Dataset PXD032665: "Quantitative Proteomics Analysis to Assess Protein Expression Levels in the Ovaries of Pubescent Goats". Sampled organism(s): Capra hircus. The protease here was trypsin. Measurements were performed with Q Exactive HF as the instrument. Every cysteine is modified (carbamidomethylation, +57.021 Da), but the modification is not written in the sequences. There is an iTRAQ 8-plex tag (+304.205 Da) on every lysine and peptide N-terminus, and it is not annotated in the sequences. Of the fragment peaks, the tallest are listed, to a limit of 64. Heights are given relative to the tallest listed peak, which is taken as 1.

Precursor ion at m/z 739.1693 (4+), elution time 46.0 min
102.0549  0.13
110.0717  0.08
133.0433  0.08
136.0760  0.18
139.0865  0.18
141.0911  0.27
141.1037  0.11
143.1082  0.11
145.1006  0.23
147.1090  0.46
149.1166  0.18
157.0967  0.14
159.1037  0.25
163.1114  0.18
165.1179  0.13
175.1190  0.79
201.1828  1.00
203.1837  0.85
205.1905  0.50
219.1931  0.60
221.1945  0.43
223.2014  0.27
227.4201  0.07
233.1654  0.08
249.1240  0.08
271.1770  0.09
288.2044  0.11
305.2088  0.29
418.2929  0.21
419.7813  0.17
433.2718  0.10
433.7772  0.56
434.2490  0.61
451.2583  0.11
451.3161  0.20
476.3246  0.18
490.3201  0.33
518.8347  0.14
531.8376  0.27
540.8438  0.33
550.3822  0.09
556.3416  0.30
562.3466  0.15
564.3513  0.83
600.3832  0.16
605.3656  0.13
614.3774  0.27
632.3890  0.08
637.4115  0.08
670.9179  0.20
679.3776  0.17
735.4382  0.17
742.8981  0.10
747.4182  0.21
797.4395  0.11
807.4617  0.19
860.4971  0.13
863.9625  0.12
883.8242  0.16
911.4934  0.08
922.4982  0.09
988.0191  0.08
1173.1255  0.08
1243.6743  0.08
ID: EKLTFLEEEDKDLYIR, probability 0.99
Modifications: only the fixed ones | Bonds covered: 13 of 15 | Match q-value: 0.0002 | Protein's organism: Capra hircus
Interpreted peaks:
- 102.0549: imm. E
- 136.0760: imm. Y
- 175.1190: y1
- 271.1770: y2-NH3
- 288.2044: y2
- 305.2088: cleaved tag
- 433.7772: b2++
- 434.2490: b1
- 451.2583: y3
- 490.3201: b3++
- 531.8376: b4-H2O++
- 540.8438: b4++
- 556.3416: y6++
- 564.3513: y4
- 605.3656: b5-H2O++
- 614.3774: b5++
- 670.9179: b6++
- 679.3776: y5
- 735.4382: b7++
- 742.8981: y9++
- 797.4395: b12+++
- 863.9625: y11++
- 988.0191: y13++
- 1243.6743: b13-NH3++